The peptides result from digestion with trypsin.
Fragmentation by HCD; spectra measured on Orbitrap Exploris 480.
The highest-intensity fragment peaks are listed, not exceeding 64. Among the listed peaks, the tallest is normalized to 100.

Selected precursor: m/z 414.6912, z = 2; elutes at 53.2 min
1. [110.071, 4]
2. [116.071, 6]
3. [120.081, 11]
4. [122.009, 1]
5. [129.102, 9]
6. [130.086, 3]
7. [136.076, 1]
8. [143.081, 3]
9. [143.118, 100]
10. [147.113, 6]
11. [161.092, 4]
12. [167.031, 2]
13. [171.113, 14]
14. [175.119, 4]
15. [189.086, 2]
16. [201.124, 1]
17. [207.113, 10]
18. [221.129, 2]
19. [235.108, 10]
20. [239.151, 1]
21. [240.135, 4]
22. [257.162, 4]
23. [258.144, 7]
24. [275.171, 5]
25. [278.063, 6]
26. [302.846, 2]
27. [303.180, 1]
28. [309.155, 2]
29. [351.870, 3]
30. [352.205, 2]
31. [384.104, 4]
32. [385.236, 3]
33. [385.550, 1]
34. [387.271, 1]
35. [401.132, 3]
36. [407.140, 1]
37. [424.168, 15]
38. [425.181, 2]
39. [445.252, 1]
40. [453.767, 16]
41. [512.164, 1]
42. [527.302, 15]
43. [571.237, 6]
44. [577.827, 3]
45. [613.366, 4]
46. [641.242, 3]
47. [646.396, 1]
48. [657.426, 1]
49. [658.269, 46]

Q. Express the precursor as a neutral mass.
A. M = (m/z − 1.00728) × 2 = 827.368 Da.

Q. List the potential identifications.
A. GISFC[Methylthio]QK
Est. probability: 0.99
Lower-ranked matches: -

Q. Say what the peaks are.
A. 143.12 a2; 658.27 y5; 424.17 y3; 171.11 b2; 120.08 imm. F; 235.11 int SF; 207.11 int SF-CO; 129.10 y1-H2O; 258.14 b3; 147.11 y1; 571.24 y4; 278.06 int C[Methylthio]Q; 275.17 y2; 257.16 y2-H2O; 384.10 int SFC[Methylthio]; 240.14 b3-H2O; 641.24 y5-NH3; 130.09 y1-NH3; 201.12 int IS; 407.14 y3-NH3; 512.16 int SFC[Methylthio]Q

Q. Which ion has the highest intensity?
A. The peak at m/z 143.118 belongs to a2, i.e. the first 2 residues (GI), charge 1+, minus CO.

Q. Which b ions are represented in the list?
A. b2 and b3.

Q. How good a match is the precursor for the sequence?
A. Theory gives m/z 414.6908; the error is then +1.0 ppm.

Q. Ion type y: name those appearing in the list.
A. y1, y2, y3, y4 and y5.